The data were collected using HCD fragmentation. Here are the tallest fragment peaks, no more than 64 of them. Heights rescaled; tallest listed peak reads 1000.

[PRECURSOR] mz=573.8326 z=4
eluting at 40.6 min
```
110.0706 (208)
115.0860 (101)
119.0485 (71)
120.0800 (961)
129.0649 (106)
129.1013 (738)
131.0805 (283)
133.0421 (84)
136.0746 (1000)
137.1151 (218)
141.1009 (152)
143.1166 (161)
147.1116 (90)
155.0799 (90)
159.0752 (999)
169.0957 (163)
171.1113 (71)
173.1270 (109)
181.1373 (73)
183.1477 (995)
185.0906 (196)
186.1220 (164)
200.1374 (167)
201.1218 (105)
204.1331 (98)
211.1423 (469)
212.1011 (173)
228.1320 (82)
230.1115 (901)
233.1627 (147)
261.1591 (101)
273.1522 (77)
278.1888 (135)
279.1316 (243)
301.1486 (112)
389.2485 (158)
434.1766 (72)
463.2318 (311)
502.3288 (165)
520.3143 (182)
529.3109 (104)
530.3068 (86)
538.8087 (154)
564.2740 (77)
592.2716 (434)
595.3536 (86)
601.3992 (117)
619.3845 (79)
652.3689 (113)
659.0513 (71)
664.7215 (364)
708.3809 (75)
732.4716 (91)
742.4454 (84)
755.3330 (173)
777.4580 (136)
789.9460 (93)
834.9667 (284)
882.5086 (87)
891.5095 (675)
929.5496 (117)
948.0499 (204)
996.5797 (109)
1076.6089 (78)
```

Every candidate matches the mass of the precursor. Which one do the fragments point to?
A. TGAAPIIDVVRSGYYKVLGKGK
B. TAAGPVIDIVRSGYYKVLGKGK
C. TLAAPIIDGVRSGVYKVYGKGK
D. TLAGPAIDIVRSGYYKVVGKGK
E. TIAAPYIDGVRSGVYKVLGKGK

Answer: A, TGAAPIIDVVRSGYYKVLGKGK. How many b and y ions does each candidate match? 14 for A, 9 for B, 3 for C, 6 for D and 5 for E.

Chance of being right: 99%
Annotated peaks: 129.0649 -> int(GA), 129.1013 -> y(1)-H2O+, 131.0805 -> a(2)+, 136.0746 -> imm. Y, 141.1009 -> int(AP-CO), 143.1166 -> int(LG-CO), 147.1116 -> y(1)+, 159.0752 -> b(2)+, 169.0957 -> int(AP), 171.1113 -> int(LG), 183.1477 -> int(PI-CO), 186.1220 -> y(2)-H2O+, 204.1331 -> y(2)+, 211.1423 -> int(PI), 212.1011 -> b(3)-H2O+, 230.1115 -> b(3)+, 273.1522 -> a(4)+, 301.1486 -> b(4)+, 389.2485 -> y(4)+, 502.3288 -> y(5)+, 538.8087 -> b(11)-NH3++, 601.3992 -> y(6)+, 664.7215 -> y(18)+++, 777.4580 -> y(14)++, 834.9667 -> y(15)++, 882.5086 -> y(16)-H2O++, 891.5095 -> y(16)++, 948.0499 -> y(17)++, 996.5797 -> y(18)++, 1076.6089 -> b(11)-NH3+